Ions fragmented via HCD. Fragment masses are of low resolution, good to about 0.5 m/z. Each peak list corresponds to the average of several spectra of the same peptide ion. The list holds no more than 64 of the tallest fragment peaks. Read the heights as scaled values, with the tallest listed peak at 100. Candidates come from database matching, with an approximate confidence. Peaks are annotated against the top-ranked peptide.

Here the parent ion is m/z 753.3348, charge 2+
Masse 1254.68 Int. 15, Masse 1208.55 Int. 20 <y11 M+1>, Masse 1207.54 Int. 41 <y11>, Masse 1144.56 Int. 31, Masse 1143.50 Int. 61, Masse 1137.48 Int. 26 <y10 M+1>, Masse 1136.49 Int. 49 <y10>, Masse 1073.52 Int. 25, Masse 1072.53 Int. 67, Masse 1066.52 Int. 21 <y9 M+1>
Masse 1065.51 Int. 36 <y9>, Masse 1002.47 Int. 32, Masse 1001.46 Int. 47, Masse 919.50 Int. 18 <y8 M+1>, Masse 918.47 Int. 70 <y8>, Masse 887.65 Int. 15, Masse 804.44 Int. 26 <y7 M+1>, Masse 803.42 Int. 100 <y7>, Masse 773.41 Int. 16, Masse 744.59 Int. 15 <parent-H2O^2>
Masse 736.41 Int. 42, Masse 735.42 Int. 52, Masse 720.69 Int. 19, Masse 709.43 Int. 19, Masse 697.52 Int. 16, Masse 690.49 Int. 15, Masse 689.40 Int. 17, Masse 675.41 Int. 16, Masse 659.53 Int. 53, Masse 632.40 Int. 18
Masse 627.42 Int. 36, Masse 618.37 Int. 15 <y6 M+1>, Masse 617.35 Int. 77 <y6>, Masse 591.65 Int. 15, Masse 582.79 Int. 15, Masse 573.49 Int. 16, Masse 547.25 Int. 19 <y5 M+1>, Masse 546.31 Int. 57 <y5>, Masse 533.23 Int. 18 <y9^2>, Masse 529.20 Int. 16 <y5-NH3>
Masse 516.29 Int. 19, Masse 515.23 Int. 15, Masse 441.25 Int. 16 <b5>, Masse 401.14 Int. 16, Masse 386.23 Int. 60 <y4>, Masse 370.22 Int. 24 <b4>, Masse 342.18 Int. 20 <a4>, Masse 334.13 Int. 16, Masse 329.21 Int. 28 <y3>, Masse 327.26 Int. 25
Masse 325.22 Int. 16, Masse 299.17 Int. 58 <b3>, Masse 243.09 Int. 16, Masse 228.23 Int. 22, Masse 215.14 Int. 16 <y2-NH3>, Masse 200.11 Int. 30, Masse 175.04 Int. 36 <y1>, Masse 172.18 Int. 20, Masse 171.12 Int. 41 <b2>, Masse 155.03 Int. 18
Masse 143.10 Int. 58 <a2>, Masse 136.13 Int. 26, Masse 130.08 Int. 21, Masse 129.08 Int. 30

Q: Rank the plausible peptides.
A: AVQAAM(ox)DWAC(cam)GPGR
Chance of being right: 99%
Lower-ranked matches: none

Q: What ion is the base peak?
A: m/z 803.42 represents y7, namely the last 7 residues (WACGPGR), charge 1+.

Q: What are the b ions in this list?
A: b2, b3, b4 and b5.

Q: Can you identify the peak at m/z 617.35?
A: Assignment for m/z 617.35: y6, i.e. the last 6 residues (ACGPGR), charge 1+.

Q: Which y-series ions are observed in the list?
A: y1, y3, y4, y5, y6, y7, y8, y9, y10 and y11.